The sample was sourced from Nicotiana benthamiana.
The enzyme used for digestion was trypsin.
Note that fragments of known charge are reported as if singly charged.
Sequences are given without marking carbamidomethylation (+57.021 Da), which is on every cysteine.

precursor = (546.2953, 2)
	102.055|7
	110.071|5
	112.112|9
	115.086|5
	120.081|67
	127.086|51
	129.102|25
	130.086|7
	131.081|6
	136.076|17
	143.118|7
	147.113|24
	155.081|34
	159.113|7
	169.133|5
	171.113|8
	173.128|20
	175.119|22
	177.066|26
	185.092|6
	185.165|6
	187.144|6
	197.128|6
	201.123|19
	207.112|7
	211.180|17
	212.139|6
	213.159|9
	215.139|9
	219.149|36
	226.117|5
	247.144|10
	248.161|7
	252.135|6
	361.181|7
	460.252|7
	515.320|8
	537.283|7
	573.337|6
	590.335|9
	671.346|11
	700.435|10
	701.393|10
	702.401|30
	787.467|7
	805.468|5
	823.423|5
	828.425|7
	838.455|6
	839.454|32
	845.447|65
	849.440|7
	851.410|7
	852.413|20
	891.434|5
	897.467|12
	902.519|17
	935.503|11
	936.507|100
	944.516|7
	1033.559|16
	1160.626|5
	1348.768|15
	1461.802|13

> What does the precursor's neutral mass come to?
The calculation (m/z − 1.00728) × 2 returns 1090.576 Da.

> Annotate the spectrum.
102.06 E immonium; 120.08 F immonium; 175.12 y1; 219.15 a2; 247.14 b2; 460.25 y4; 573.34 y5; 828.43 y8-NH3; 845.45 y8; 944.52 y9

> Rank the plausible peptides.
FVNGTIVGER
Posterior probability: 99%

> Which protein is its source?
Protein TOC75-3, chloroplastic (LOC104228787, A0A1U7WM21, Nicotiana sylvestris), residues 633 to 642; the same sequence is also encoded elsewhere (other genes: 1).

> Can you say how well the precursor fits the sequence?
The mass error is -1.0 ppm, as the calculated m/z is 546.2958.

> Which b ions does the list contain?
b2.

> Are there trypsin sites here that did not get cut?
None.